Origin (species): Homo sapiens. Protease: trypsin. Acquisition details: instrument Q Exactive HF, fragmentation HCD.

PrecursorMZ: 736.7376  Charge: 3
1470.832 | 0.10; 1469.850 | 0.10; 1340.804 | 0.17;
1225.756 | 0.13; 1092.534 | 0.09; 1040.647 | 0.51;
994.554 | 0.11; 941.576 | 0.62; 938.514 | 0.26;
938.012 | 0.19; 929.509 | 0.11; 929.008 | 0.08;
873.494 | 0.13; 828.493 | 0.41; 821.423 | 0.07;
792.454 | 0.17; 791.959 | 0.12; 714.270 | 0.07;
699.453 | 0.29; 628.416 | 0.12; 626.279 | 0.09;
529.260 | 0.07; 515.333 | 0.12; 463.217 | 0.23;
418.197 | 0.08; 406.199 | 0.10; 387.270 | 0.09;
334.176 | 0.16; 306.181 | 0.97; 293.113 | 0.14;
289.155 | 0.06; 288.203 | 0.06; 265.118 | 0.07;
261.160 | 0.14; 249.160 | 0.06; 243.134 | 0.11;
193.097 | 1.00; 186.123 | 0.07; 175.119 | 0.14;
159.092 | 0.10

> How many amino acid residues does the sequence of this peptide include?
Residues: 18.

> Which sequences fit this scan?
(cam)-YLEYLEDGKVLEALQVLR
Confidence in the match: strong
Other possibilities: -

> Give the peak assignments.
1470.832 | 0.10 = unknown; 1469.850 | 0.10 = unknown; 1340.804 | 0.17 = y12;
1225.756 | 0.13 = y11; 1092.534 | 0.09 = unknown; 1040.647 | 0.51 = y9;
994.554 | 0.11 = y17++; 941.576 | 0.62 = y8; 938.514 | 0.26 = y16++ isotope;
938.012 | 0.19 = y16++; 929.509 | 0.11 = y16-NH3++; 929.008 | 0.08 = y16-H2O++;
873.494 | 0.13 = y15++; 828.493 | 0.41 = y7; 821.423 | 0.07 = unknown;
792.454 | 0.17 = y14++ isotope; 791.959 | 0.12 = y14++; 714.270 | 0.07 = unknown;
699.453 | 0.29 = y6; 628.416 | 0.12 = y5; 626.279 | 0.09 = b4;
529.260 | 0.07 = unknown; 515.333 | 0.12 = y4; 463.217 | 0.23 = b3;
418.197 | 0.08 = unknown; 406.199 | 0.10 = internal-LEY; 387.270 | 0.09 = y3;
334.176 | 0.16 = b2; 306.181 | 0.97 = a2; 293.113 | 0.14 = internal-EY;
289.155 | 0.06 = unknown; 288.203 | 0.06 = y2; 265.118 | 0.07 = internal-EY-CO;
261.160 | 0.14 = unknown; 249.160 | 0.06 = unknown; 243.134 | 0.11 = internal-LE;
193.097 | 1.00 = a1; 186.123 | 0.07 = internal-GK; 175.119 | 0.14 = y1;
159.092 | 0.10 = unknown

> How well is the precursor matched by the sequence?
theoretical_mz=736.7352; error=+3.3 ppm.

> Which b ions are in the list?
b2, b3 and b4.

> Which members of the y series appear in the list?
y1, y2, y3, y4, y5, y6, y7, y8, y9, y11, y12, y14, y15, y16 and y17.

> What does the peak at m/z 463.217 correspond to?
The peak at m/z 463.217 is the ion b3, which here means the first 3 residues (YLE), charge 1+.